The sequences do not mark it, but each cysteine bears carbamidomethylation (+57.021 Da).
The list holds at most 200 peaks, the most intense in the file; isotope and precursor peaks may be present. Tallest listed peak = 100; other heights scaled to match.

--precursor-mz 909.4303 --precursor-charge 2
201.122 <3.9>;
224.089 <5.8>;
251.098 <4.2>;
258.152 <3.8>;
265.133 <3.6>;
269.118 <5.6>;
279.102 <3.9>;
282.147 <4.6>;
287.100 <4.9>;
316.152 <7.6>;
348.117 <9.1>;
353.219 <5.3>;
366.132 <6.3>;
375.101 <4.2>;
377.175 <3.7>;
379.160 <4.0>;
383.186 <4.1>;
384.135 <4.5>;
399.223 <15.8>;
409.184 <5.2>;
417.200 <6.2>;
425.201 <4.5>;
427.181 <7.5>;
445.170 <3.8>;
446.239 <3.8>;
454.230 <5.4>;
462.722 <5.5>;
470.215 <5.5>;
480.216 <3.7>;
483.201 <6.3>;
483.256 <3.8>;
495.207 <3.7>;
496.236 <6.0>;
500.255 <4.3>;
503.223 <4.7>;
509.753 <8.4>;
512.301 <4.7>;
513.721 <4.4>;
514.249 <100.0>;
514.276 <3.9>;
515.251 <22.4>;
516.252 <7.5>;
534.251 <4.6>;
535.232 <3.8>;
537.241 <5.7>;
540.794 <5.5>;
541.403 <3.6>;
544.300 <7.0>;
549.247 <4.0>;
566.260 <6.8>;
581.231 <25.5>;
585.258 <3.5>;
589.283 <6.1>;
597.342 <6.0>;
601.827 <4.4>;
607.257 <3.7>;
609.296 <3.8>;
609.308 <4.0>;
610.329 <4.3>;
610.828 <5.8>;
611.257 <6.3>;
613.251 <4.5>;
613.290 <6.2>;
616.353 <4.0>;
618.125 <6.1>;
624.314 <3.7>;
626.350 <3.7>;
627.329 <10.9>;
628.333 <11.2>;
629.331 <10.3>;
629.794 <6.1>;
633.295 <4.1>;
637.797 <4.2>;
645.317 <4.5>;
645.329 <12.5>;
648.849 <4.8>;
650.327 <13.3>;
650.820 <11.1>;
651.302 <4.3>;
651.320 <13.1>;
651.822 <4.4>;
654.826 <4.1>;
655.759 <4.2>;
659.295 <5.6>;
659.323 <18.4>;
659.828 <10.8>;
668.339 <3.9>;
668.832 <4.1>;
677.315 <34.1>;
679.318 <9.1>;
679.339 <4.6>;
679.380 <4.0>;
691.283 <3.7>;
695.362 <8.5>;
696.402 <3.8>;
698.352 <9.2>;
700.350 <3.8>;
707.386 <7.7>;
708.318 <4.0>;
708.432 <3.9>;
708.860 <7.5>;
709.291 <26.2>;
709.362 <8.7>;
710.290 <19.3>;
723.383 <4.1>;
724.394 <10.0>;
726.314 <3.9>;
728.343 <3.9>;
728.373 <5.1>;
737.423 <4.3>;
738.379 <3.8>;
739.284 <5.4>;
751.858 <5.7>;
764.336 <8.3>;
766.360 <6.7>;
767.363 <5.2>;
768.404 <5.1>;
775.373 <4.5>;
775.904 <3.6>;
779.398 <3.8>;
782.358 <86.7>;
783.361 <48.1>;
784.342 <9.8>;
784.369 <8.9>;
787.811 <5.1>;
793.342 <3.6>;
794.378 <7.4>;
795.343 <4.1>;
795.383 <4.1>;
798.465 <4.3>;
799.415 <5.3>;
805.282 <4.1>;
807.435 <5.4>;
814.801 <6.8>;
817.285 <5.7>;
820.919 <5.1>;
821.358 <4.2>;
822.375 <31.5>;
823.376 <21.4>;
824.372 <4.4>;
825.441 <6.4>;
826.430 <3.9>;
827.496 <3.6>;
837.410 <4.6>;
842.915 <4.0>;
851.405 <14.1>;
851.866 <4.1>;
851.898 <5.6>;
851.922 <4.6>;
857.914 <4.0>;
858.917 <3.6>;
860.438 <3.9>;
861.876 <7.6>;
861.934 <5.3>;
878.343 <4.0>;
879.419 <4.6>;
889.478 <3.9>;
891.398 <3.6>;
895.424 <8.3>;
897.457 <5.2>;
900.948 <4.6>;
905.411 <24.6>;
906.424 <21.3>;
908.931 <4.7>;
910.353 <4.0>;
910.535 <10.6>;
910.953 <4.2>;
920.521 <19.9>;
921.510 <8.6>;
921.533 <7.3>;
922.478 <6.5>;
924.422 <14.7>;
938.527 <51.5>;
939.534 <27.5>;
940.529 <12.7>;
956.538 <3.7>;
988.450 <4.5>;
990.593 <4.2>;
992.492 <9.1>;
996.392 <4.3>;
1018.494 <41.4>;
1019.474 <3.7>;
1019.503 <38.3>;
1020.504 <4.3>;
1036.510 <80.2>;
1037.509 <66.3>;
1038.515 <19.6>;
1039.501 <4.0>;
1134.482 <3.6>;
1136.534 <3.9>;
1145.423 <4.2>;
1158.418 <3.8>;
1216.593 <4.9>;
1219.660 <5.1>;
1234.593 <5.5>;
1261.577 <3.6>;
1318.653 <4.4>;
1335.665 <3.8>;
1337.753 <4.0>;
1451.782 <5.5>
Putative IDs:
1. KLS(ph)GDQITLPTTVDYS, high, 99%
Mods: phosphorylation on S3 | Precursor mass error: -1.9 ppm | Explained intensity: 56% | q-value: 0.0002 | Taxon: Homo sapiens | Termini: one end was not made by the enzyme | Residues the ladder does not order: K1-S3, G4-D5, P10-T11, Y15-S16
Marked peaks:
  514.249 internal PTTVD
  782.358 y7
  1036.510 b9
  1037.509 b9 iso1
  938.527 b9-H3PO4
  783.361 y7 iso1
  1018.494 b9-H2O
  1019.503 b9-H2O iso1
  677.315 internal PTTVDY
  822.375 b7
  939.534 b9-H3PO4 iso1
  709.291 b6
  581.231 b5
  905.411 b8-H2O
  515.251 internal PTTVD iso1
  823.376 b7 iso1
  1038.515 b9 iso2
  710.290 b6 iso1
  659.323 b12-H2O(2+)
  399.223 internal PTTV
  940.529 b9-H3PO4 iso2
  659.828 b12-H2O(2+) iso1
  724.394 b7-H3PO4
  784.369 y7 iso2
  709.362 b13-NH3(2+)
  509.753 b9-H2O(2+)
  764.336 y7-H2O
  895.424 y8
  316.152 internal TVD
  516.252 internal PTTVD iso2
  708.860 b13-H2O(2+)
  794.378 a7
  766.360 b14-H2O(2+)
  825.441 b8-H3PO4
  366.132 y3-H2O
  483.201 y4
  417.200 internal TTVD
  269.118 y2
  1234.593 b11
  1451.782 b14-H3PO4
  409.184 b3
  1216.593 b11-H2O
  775.373 b14(2+)
  384.135 y3
  824.372 b7 iso2
  1020.504 b9-H2O iso2
  251.098 y2-H2O
  795.383 a7 iso1
  201.122 internal TV
  668.339 b12(2+)
  860.438 precursor-H3PO4(2+)
  483.256 b5-H3PO4
  609.296 b11-NH3(2+)
  1335.665 b12
  691.283 b6-H2O
  1019.474 b9-NH3

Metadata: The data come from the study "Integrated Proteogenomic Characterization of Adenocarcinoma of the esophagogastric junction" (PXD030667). Organism of origin: Homo sapiens. Protein digestion was performed with trypsin. Instrument of acquisition: autoflex.